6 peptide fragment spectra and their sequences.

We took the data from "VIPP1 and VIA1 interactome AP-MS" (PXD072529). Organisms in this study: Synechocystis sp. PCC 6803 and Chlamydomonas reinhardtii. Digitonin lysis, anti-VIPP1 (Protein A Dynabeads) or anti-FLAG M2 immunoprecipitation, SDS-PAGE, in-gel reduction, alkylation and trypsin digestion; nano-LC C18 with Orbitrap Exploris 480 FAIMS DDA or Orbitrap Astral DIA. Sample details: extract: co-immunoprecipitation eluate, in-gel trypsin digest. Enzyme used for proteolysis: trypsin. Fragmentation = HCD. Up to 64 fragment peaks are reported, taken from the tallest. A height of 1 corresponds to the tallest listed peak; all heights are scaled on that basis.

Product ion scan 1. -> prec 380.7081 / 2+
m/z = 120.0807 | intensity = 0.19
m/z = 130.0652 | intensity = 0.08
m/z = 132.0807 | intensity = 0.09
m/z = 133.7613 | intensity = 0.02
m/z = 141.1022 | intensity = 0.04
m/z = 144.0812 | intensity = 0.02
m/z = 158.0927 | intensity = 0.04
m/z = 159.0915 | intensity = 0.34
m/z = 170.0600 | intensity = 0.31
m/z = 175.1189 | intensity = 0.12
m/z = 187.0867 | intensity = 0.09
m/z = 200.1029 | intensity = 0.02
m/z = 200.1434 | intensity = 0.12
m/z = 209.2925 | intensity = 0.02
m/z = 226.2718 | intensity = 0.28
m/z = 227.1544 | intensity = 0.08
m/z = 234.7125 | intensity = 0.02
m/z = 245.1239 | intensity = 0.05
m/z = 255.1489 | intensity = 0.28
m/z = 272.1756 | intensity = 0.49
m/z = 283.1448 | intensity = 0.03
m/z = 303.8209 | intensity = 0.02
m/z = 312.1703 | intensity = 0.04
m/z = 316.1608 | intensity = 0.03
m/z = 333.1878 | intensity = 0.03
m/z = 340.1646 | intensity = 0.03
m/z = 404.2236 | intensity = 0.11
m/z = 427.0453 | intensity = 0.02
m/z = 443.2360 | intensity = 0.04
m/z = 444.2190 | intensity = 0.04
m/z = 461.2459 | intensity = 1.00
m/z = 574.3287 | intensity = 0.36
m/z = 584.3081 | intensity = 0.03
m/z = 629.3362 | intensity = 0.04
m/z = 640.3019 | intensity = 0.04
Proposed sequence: WIGAASR
Posterior probability: 99%
Other candidates: -
Labelled peaks:
m/z = 120.0807 | intensity = 0.19 | assignment = n/a
m/z = 130.0652 | intensity = 0.08 | assignment = n/a
m/z = 132.0807 | intensity = 0.09 | assignment = n/a
m/z = 133.7613 | intensity = 0.02 | assignment = n/a
m/z = 141.1022 | intensity = 0.04 | assignment = n/a
m/z = 144.0812 | intensity = 0.02 | assignment = n/a
m/z = 158.0927 | intensity = 0.04 | assignment = y1-NH3
m/z = 159.0915 | intensity = 0.34 | assignment = imm W
m/z = 170.0600 | intensity = 0.31 | assignment = n/a
m/z = 175.1189 | intensity = 0.12 | assignment = y1
m/z = 187.0867 | intensity = 0.09 | assignment = n/a
m/z = 200.1029 | intensity = 0.02 | assignment = GAA internal
m/z = 200.1434 | intensity = 0.12 | assignment = n/a
m/z = 209.2925 | intensity = 0.02 | assignment = n/a
m/z = 226.2718 | intensity = 0.28 | assignment = n/a
m/z = 227.1544 | intensity = 0.08 | assignment = n/a
m/z = 234.7125 | intensity = 0.02 | assignment = n/a
m/z = 245.1239 | intensity = 0.05 | assignment = y2-NH3
m/z = 255.1489 | intensity = 0.28 | assignment = n/a
m/z = 272.1756 | intensity = 0.49 | assignment = a2
m/z = 283.1448 | intensity = 0.03 | assignment = n/a
m/z = 303.8209 | intensity = 0.02 | assignment = n/a
m/z = 312.1703 | intensity = 0.04 | assignment = n/a
m/z = 316.1608 | intensity = 0.03 | assignment = y3-NH3
m/z = 333.1878 | intensity = 0.03 | assignment = y3
m/z = 340.1646 | intensity = 0.03 | assignment = n/a
m/z = 404.2236 | intensity = 0.11 | assignment = y4
m/z = 427.0453 | intensity = 0.02 | assignment = n/a
m/z = 443.2360 | intensity = 0.04 | assignment = y5-H2O
m/z = 444.2190 | intensity = 0.04 | assignment = y5-NH3
m/z = 461.2459 | intensity = 1.00 | assignment = y5
m/z = 574.3287 | intensity = 0.36 | assignment = y6
m/z = 584.3081 | intensity = 0.03 | assignment = n/a
m/z = 629.3362 | intensity = 0.04 | assignment = n/a
m/z = 640.3019 | intensity = 0.04 | assignment = n/a

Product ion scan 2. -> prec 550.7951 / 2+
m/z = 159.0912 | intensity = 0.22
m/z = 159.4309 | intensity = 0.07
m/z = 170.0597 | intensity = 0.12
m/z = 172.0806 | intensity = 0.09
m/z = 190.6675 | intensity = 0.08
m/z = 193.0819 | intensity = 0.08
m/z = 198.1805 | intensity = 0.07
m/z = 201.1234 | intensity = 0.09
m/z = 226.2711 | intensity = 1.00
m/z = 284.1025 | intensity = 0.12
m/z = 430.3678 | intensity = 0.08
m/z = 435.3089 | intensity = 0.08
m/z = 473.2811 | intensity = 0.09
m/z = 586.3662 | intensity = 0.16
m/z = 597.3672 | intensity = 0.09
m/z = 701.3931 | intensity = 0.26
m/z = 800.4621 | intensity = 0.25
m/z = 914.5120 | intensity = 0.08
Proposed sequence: WNVDLGGLAR
Posterior probability: 99%
Other candidates: -
Labelled peaks:
m/z = 159.0912 | intensity = 0.22 | assignment = imm W
m/z = 159.4309 | intensity = 0.07 | assignment = n/a
m/z = 170.0597 | intensity = 0.12 | assignment = n/a
m/z = 172.0806 | intensity = 0.09 | assignment = n/a
m/z = 190.6675 | intensity = 0.08 | assignment = n/a
m/z = 193.0819 | intensity = 0.08 | assignment = n/a
m/z = 198.1805 | intensity = 0.07 | assignment = n/a
m/z = 201.1234 | intensity = 0.09 | assignment = n/a
m/z = 226.2711 | intensity = 1.00 | assignment = n/a
m/z = 284.1025 | intensity = 0.12 | assignment = b2-NH3
m/z = 430.3678 | intensity = 0.08 | assignment = n/a
m/z = 435.3089 | intensity = 0.08 | assignment = n/a
m/z = 473.2811 | intensity = 0.09 | assignment = y5
m/z = 586.3662 | intensity = 0.16 | assignment = y6
m/z = 597.3672 | intensity = 0.09 | assignment = n/a
m/z = 701.3931 | intensity = 0.26 | assignment = y7
m/z = 800.4621 | intensity = 0.25 | assignment = y8
m/z = 914.5120 | intensity = 0.08 | assignment = y9

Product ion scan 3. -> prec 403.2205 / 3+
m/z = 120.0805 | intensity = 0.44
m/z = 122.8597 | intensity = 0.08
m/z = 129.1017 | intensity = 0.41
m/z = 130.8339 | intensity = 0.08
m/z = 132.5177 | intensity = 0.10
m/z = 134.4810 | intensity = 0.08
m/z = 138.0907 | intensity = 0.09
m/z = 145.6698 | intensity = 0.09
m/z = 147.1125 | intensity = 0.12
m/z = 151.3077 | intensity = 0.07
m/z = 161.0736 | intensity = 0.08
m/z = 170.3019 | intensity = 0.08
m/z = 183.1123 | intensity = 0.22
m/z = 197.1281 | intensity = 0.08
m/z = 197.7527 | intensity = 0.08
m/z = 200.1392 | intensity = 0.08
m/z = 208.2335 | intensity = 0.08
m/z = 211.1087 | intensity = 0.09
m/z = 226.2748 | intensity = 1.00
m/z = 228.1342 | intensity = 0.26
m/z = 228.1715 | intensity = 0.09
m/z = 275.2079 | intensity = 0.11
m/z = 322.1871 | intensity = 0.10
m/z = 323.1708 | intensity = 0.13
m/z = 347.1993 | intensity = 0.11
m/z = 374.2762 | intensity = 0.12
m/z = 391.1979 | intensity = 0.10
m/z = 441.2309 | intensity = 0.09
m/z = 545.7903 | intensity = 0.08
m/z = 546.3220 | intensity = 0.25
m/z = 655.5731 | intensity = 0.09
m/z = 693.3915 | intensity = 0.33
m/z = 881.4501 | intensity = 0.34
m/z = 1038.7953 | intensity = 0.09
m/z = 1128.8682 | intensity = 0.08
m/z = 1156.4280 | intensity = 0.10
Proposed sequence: VQVGMFGDVKK
Posterior probability: 99%
Other candidates: -
Labelled peaks:
m/z = 120.0805 | intensity = 0.44 | assignment = imm F
m/z = 122.8597 | intensity = 0.08 | assignment = n/a
m/z = 129.1017 | intensity = 0.41 | assignment = y1-H2O
m/z = 130.8339 | intensity = 0.08 | assignment = n/a
m/z = 132.5177 | intensity = 0.10 | assignment = n/a
m/z = 134.4810 | intensity = 0.08 | assignment = n/a
m/z = 138.0907 | intensity = 0.09 | assignment = n/a
m/z = 145.6698 | intensity = 0.09 | assignment = n/a
m/z = 147.1125 | intensity = 0.12 | assignment = y1
m/z = 151.3077 | intensity = 0.07 | assignment = n/a
m/z = 161.0736 | intensity = 0.08 | assignment = n/a
m/z = 170.3019 | intensity = 0.08 | assignment = n/a
m/z = 183.1123 | intensity = 0.22 | assignment = n/a
m/z = 197.1281 | intensity = 0.08 | assignment = n/a
m/z = 197.7527 | intensity = 0.08 | assignment = n/a
m/z = 200.1392 | intensity = 0.08 | assignment = a2
m/z = 208.2335 | intensity = 0.08 | assignment = n/a
m/z = 211.1087 | intensity = 0.09 | assignment = b2-NH3
m/z = 226.2748 | intensity = 1.00 | assignment = n/a
m/z = 228.1342 | intensity = 0.26 | assignment = b2
m/z = 228.1715 | intensity = 0.09 | assignment = VK internal
m/z = 275.2079 | intensity = 0.11 | assignment = y2
m/z = 322.1871 | intensity = 0.10 | assignment = n/a
m/z = 323.1708 | intensity = 0.13 | assignment = n/a
m/z = 347.1993 | intensity = 0.11 | assignment = y6 2+
m/z = 374.2762 | intensity = 0.12 | assignment = y3
m/z = 391.1979 | intensity = 0.10 | assignment = n/a
m/z = 441.2309 | intensity = 0.09 | assignment = y8 2+
m/z = 545.7903 | intensity = 0.08 | assignment = y10-H2O 2+
m/z = 546.3220 | intensity = 0.25 | assignment = y5
m/z = 655.5731 | intensity = 0.09 | assignment = n/a
m/z = 693.3915 | intensity = 0.33 | assignment = y6
m/z = 881.4501 | intensity = 0.34 | assignment = y8
m/z = 1038.7953 | intensity = 0.09 | assignment = n/a
m/z = 1128.8682 | intensity = 0.08 | assignment = n/a
m/z = 1156.4280 | intensity = 0.10 | assignment = n/a

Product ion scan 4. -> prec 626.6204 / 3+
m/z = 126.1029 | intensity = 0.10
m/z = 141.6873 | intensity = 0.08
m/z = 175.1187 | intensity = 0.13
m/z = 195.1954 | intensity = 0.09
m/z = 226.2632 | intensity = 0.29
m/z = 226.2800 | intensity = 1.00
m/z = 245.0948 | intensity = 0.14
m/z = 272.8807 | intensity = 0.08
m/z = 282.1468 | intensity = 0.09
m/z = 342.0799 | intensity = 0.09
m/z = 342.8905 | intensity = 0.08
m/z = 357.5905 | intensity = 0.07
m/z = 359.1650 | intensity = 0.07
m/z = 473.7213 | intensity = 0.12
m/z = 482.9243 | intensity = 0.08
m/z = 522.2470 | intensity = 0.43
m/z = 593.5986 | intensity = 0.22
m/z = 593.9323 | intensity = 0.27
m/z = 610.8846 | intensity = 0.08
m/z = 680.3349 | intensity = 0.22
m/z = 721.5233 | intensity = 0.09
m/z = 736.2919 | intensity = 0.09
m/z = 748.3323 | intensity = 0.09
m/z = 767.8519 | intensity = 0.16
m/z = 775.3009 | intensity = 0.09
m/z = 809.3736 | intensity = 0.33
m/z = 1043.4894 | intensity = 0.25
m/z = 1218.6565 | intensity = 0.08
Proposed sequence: VPM[Oxidation]SQFEPHEYLNDR
Posterior probability: 90%
Other candidates: -
Labelled peaks:
m/z = 126.1029 | intensity = 0.10 | assignment = n/a
m/z = 141.6873 | intensity = 0.08 | assignment = n/a
m/z = 175.1187 | intensity = 0.13 | assignment = y1
m/z = 195.1954 | intensity = 0.09 | assignment = n/a
m/z = 226.2632 | intensity = 0.29 | assignment = n/a
m/z = 226.2800 | intensity = 1.00 | assignment = n/a
m/z = 245.0948 | intensity = 0.14 | assignment = n/a
m/z = 272.8807 | intensity = 0.08 | assignment = n/a
m/z = 282.1468 | intensity = 0.09 | assignment = n/a
m/z = 342.0799 | intensity = 0.09 | assignment = n/a
m/z = 342.8905 | intensity = 0.08 | assignment = n/a
m/z = 357.5905 | intensity = 0.07 | assignment = n/a
m/z = 359.1650 | intensity = 0.07 | assignment = n/a
m/z = 473.7213 | intensity = 0.12 | assignment = y7 2+
m/z = 482.9243 | intensity = 0.08 | assignment = n/a
m/z = 522.2470 | intensity = 0.43 | assignment = y8 2+
m/z = 593.5986 | intensity = 0.22 | assignment = y14 3+
m/z = 593.9323 | intensity = 0.27 | assignment = y14 3+ isotope
m/z = 610.8846 | intensity = 0.08 | assignment = n/a
m/z = 680.3349 | intensity = 0.22 | assignment = y5
m/z = 721.5233 | intensity = 0.09 | assignment = n/a
m/z = 736.2919 | intensity = 0.09 | assignment = PM[Oxidation]SQFE internal
m/z = 748.3323 | intensity = 0.09 | assignment = n/a
m/z = 767.8519 | intensity = 0.16 | assignment = y12 2+
m/z = 775.3009 | intensity = 0.09 | assignment = n/a
m/z = 809.3736 | intensity = 0.33 | assignment = y6
m/z = 1043.4894 | intensity = 0.25 | assignment = y8
m/z = 1218.6565 | intensity = 0.08 | assignment = n/a

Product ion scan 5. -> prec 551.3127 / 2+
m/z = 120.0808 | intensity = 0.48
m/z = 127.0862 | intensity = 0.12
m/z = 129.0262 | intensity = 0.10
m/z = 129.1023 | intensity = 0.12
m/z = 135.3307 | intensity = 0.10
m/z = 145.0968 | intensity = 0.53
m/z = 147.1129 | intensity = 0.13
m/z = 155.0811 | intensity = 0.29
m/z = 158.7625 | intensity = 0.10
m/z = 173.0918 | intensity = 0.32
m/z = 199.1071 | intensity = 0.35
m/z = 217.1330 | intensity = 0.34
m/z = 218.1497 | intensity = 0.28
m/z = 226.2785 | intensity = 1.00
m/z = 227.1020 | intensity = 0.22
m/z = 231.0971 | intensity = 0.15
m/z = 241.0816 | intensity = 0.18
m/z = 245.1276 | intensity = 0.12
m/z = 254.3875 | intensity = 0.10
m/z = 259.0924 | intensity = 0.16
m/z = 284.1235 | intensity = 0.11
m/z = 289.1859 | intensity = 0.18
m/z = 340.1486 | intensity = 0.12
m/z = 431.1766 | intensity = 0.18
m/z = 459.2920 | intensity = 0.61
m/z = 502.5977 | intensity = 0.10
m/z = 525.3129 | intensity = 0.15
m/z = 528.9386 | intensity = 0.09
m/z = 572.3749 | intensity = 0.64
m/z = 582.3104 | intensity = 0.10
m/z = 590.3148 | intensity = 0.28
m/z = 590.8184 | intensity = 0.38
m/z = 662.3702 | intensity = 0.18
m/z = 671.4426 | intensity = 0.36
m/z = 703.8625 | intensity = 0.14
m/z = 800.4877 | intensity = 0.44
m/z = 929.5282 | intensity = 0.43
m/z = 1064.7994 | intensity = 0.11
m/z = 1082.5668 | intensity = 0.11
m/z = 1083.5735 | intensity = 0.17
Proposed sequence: ATEEVLGLAAK
Posterior probability: 99%
Other candidates: -
Labelled peaks:
m/z = 120.0808 | intensity = 0.48 | assignment = n/a
m/z = 127.0862 | intensity = 0.12 | assignment = n/a
m/z = 129.0262 | intensity = 0.10 | assignment = n/a
m/z = 129.1023 | intensity = 0.12 | assignment = y1-H2O
m/z = 135.3307 | intensity = 0.10 | assignment = n/a
m/z = 145.0968 | intensity = 0.53 | assignment = a2
m/z = 147.1129 | intensity = 0.13 | assignment = y1
m/z = 155.0811 | intensity = 0.29 | assignment = b2-H2O
m/z = 158.7625 | intensity = 0.10 | assignment = n/a
m/z = 173.0918 | intensity = 0.32 | assignment = b2
m/z = 199.1071 | intensity = 0.35 | assignment = n/a
m/z = 217.1330 | intensity = 0.34 | assignment = n/a
m/z = 218.1497 | intensity = 0.28 | assignment = y2
m/z = 226.2785 | intensity = 1.00 | assignment = n/a
m/z = 227.1020 | intensity = 0.22 | assignment = n/a
m/z = 231.0971 | intensity = 0.15 | assignment = TE internal
m/z = 241.0816 | intensity = 0.18 | assignment = EE-H2O internal
m/z = 245.1276 | intensity = 0.12 | assignment = n/a
m/z = 254.3875 | intensity = 0.10 | assignment = n/a
m/z = 259.0924 | intensity = 0.16 | assignment = EE internal
m/z = 284.1235 | intensity = 0.11 | assignment = b3-H2O
m/z = 289.1859 | intensity = 0.18 | assignment = y3
m/z = 340.1486 | intensity = 0.12 | assignment = n/a
m/z = 431.1766 | intensity = 0.18 | assignment = b4
m/z = 459.2920 | intensity = 0.61 | assignment = y5
m/z = 502.5977 | intensity = 0.10 | assignment = n/a
m/z = 525.3129 | intensity = 0.15 | assignment = n/a
m/z = 528.9386 | intensity = 0.09 | assignment = n/a
m/z = 572.3749 | intensity = 0.64 | assignment = y6
m/z = 582.3104 | intensity = 0.10 | assignment = n/a
m/z = 590.3148 | intensity = 0.28 | assignment = n/a
m/z = 590.8184 | intensity = 0.38 | assignment = n/a
m/z = 662.3702 | intensity = 0.18 | assignment = n/a
m/z = 671.4426 | intensity = 0.36 | assignment = y7
m/z = 703.8625 | intensity = 0.14 | assignment = n/a
m/z = 800.4877 | intensity = 0.44 | assignment = y8
m/z = 929.5282 | intensity = 0.43 | assignment = y9
m/z = 1064.7994 | intensity = 0.11 | assignment = n/a
m/z = 1082.5668 | intensity = 0.11 | assignment = n/a
m/z = 1083.5735 | intensity = 0.17 | assignment = n/a

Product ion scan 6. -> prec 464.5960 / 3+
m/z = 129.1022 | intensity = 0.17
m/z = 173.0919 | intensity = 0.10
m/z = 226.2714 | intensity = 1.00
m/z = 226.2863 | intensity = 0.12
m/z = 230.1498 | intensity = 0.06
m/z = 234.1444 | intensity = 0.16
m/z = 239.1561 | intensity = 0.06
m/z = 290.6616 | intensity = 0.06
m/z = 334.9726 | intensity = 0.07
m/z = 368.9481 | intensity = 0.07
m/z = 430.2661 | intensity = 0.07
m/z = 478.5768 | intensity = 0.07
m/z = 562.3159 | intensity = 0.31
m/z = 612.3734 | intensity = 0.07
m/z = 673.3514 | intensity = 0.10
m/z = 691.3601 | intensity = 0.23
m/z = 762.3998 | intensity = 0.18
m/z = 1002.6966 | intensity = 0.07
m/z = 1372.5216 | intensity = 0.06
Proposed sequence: TKVTVTAESQLSK
Posterior probability: 99%
Other candidates: -
Labelled peaks:
m/z = 129.1022 | intensity = 0.17 | assignment = y1-H2O
m/z = 173.0919 | intensity = 0.10 | assignment = n/a
m/z = 226.2714 | intensity = 1.00 | assignment = n/a
m/z = 226.2863 | intensity = 0.12 | assignment = n/a
m/z = 230.1498 | intensity = 0.06 | assignment = b2
m/z = 234.1444 | intensity = 0.16 | assignment = y2
m/z = 239.1561 | intensity = 0.06 | assignment = n/a
m/z = 290.6616 | intensity = 0.06 | assignment = n/a
m/z = 334.9726 | intensity = 0.07 | assignment = n/a
m/z = 368.9481 | intensity = 0.07 | assignment = n/a
m/z = 430.2661 | intensity = 0.07 | assignment = b4
m/z = 478.5768 | intensity = 0.07 | assignment = n/a
m/z = 562.3159 | intensity = 0.31 | assignment = y5
m/z = 612.3734 | intensity = 0.07 | assignment = b6-H2O
m/z = 673.3514 | intensity = 0.10 | assignment = y6-H2O
m/z = 691.3601 | intensity = 0.23 | assignment = y6
m/z = 762.3998 | intensity = 0.18 | assignment = y7
m/z = 1002.6966 | intensity = 0.07 | assignment = n/a
m/z = 1372.5216 | intensity = 0.06 | assignment = n/a